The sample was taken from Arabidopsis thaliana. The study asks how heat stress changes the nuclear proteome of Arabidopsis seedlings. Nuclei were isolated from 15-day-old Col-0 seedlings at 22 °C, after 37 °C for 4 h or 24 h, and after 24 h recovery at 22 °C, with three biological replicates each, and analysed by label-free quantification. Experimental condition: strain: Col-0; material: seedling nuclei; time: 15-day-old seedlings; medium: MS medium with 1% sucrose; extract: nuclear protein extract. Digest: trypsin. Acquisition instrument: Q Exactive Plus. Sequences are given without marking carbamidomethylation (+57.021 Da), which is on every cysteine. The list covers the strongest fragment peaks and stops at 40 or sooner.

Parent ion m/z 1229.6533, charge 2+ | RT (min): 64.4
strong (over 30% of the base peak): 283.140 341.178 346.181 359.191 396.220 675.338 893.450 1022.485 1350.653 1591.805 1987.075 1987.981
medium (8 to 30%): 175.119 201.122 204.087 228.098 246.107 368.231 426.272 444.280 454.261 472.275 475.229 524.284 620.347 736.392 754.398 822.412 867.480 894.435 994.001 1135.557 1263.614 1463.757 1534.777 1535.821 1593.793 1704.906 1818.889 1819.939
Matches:
1) LSGTLPANIGALSQLEAFSLEGNR (confidence 0.99)
Mods: none | Elemental formula: C107H176N30O36 | Monoisotopic mass: 2457.2864 Da | Precursor mass error: +2.3 ppm | Precursor neutral mass: 2457.292 Da | Residues the ladder does not order: L1-S2, G3-T4, P6-A7, S19-L20, G22-N23
Assignments: 175.119 is y1; 201.122 is b2; 228.098 is int. SGT-H2O; 246.107 is int. SGT; 283.140 is int. PAN; 341.178 is b4-H2O; 346.181 is y3; 359.191 is b4; 396.220 is int. LPAN; 444.280 is a5; 454.261 is b5-H2O; 472.275 is b5; 475.229 is y4; 524.284 is int. PANIGA; 675.338 is y6; 736.392 is b8-H2O; 754.398 is b8; 822.412 is y7; 867.480 is b9; 893.450 is y8; 994.001 is y19²⁺; 1022.485 is y9; 1135.557 is y10; 1263.614 is y11; 1350.653 is y12; 1463.757 is y13; 1534.777 is y14; 1591.805 is y15; 1704.906 is y16; 1818.889 is y17